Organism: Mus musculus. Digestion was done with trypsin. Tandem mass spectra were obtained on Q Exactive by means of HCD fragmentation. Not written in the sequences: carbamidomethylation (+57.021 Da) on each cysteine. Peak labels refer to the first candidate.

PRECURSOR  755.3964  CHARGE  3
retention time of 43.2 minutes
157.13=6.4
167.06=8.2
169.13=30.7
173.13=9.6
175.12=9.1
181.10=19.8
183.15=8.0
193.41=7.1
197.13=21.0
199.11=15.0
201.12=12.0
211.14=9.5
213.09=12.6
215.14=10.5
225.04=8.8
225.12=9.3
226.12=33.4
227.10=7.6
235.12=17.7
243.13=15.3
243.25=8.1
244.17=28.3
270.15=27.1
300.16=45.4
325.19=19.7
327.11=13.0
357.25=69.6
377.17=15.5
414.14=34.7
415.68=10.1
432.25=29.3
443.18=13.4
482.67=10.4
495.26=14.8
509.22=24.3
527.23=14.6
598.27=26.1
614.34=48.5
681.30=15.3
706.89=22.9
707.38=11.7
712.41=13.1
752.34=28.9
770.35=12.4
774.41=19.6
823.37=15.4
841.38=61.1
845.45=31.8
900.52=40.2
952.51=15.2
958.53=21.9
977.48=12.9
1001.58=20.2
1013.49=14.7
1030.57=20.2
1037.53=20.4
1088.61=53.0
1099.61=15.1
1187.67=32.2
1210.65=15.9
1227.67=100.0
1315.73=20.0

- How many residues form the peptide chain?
  The peptide has 21 residues.

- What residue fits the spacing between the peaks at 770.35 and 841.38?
  That is a gap of 71.03, so it matches alanine (A) (residue mass 71.04).

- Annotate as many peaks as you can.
  432.25 y3
774.41 y6
845.45 y7
958.53 y8
1227.67 y11
614.34 y11++
327.11 b2
414.14 b3
527.23 b4
598.27 b5
770.35 b7
841.38 b8
1210.65 y11-NH3
509.22 b4-H2O
681.30 b6-H2O
752.34 b7-H2O
823.37 b8-H2O
270.15 internal-PTA

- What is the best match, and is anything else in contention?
  1) (ac)-M(ox)HSLATAAPVPTALAQVDREK (prob. 0.98)

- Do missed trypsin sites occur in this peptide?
  1; cleavage was missed after R19.

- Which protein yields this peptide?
  CCR4-NOT transcription complex subunit 9 (Cnot9, Q9JKY0), residues 1 to 21.

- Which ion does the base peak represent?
  m/z 1227.67 is due to y11, that is, the last 11 residues (PTALAQVDREK), charge 1+.